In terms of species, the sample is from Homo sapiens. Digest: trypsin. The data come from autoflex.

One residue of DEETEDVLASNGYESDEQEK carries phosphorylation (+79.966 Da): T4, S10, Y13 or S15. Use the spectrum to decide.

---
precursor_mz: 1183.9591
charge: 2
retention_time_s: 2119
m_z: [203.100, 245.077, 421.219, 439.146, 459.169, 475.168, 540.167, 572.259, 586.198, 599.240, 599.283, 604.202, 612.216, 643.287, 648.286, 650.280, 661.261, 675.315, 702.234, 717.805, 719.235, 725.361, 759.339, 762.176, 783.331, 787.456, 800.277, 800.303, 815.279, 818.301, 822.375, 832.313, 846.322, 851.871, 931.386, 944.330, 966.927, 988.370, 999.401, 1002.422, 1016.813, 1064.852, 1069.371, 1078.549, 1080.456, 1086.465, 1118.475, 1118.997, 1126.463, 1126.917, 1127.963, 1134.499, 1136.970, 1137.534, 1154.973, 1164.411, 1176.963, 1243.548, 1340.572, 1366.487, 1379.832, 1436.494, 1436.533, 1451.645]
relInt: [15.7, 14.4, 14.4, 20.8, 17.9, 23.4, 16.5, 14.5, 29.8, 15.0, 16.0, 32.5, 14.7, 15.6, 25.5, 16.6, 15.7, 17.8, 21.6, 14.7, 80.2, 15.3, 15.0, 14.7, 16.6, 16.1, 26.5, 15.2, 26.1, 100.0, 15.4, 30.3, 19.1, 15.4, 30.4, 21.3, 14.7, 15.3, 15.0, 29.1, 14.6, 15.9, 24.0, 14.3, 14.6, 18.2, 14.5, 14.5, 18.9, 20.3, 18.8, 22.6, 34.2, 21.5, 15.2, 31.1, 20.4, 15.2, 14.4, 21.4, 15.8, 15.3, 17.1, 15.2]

The observation of y6 at 815.279 and y7 at 944.330 is consistent with S15 and inconsistent with Y13. The observation of y6 at 815.279, y7 at 944.330 and y9 at 1164.411 is consistent with S15 and inconsistent with S10. The modification must be on S15, not on T4, to fit b5 at 604.202, b6 at 719.235 and b7 at 818.301. S15 is the modified position, so the peptide reads DEETEDVLASNGYES[+79.9663]DEQEK.

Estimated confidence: 95%
Annotated peaks:
mz,ion
818.301,b7
719.235,b6
604.202,b5
1164.411,y9
931.386,b8
586.198,b5-H2O
1002.422,b9
815.279,y6
648.286,y5
475.168,b4
944.330,y7
1126.463,y19^2+
1436.533,y12
800.303,b7-H2O
1451.645,y13-H3PO4
245.077,b2